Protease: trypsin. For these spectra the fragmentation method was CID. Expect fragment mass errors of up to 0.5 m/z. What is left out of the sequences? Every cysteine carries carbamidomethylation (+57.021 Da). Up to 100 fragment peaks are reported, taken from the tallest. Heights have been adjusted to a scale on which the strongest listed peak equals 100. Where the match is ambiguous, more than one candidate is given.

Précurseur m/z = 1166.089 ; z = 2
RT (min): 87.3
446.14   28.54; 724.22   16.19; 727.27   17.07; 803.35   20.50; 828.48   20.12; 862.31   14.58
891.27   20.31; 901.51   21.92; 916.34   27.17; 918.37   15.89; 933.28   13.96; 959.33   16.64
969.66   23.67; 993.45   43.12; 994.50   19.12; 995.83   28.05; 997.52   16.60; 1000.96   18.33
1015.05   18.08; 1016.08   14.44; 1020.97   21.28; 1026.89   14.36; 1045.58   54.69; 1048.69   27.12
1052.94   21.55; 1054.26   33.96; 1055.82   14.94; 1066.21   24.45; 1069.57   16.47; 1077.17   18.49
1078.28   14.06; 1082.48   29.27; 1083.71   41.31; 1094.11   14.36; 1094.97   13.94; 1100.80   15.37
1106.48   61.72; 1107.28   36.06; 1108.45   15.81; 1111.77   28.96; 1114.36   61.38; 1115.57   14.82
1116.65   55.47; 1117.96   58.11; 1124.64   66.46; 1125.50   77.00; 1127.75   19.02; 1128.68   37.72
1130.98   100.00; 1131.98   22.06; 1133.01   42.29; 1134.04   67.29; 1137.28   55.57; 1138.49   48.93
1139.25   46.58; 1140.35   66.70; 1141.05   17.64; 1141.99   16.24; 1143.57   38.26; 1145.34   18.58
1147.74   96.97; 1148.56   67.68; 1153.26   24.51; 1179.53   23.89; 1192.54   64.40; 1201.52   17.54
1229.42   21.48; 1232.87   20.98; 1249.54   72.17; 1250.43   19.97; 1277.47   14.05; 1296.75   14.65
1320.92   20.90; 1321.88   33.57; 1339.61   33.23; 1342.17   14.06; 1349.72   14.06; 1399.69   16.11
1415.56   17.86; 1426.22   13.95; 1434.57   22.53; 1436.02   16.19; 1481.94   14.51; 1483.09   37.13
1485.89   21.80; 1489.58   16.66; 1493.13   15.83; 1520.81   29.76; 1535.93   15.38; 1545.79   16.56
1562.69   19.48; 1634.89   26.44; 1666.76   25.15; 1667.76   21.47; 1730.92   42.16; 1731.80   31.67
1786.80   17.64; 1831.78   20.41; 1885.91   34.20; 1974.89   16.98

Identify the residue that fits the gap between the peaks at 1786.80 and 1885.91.
The separation is 99.11, consistent with valine (V) at residue mass 99.07.

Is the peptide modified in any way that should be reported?
No, none.

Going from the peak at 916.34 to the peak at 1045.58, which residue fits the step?
The spacing of 129.24 matches glutamate (E), whose residue mass is 129.04.

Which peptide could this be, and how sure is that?
TAELDAPLSALGFEIEEVSPSR, probability 99%

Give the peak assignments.
446.14  y4
803.35  y7
901.51  y17^2
916.34  y8
969.66  b10
1045.58  y9
1082.48  b11
1192.54  y10
1249.54  y11
1250.43  y11 iso1
1415.56  b14
1520.81  y14
1730.92  y16
1731.80  y16 iso1
1786.80  b17
1885.91  b18

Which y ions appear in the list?
y4, y7, y8, y9, y10, y11, y14, y16 and y17.

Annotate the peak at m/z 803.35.
The ion y7 accounts for m/z 803.35: the last 7 residues (EEVSPSR), charge 1+.

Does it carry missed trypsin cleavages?
The peptide contains none.

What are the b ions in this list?
b10, b11, b14, b17 and b18.